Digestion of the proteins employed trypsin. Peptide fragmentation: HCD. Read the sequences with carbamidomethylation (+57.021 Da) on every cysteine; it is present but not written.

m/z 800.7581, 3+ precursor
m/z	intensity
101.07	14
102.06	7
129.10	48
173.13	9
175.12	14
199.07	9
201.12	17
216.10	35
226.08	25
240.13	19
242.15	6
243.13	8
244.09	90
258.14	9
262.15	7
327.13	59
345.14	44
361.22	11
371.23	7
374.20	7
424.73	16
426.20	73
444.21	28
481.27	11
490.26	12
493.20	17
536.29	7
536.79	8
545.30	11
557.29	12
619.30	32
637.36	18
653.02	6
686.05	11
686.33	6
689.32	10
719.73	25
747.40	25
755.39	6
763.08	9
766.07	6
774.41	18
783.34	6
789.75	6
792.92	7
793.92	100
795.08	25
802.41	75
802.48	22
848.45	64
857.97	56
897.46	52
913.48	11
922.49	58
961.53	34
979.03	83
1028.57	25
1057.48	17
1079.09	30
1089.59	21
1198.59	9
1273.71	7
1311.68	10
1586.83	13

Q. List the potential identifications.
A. {"NETVIEKPTDALQITKEEVSR": 0.99}

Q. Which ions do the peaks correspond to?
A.
101.07 imm Q
102.06 imm E
173.13 int(TV-CO)
175.12 y1
201.12 int(TV)
216.10 a2
226.08 b2-H2O
240.13 int(EK-H2O)
242.15 int(LQ)
243.13 int(IE)
244.09 b2
258.14 int(EK)
262.15 y2
327.13 b3-H2O
345.14 b3
361.22 y3
371.23 int(IEK)
374.20 y6^2+
424.73 y7^2+
426.20 b4-H2O
444.21 b4
481.27 y8^2+
490.26 y4
536.29 y9-H2O^2+
536.79 y9-NH3^2+
545.30 y9^2+
557.29 b5
619.30 y5
637.36 y11^2+
686.05 y18^3+
686.33 b6
719.73 y19^3+
747.40 y6
793.92 y14^2+
795.08 parent-NH3^3+
848.45 y7
857.97 y15^2+
913.48 y16-H2O^2+
922.49 y16^2+
961.53 y8
979.03 y17^2+
1028.57 y18^2+
1079.09 y19^2+
1089.59 y9
1198.59 b11
1273.71 y11
1311.68 b12
1586.83 y14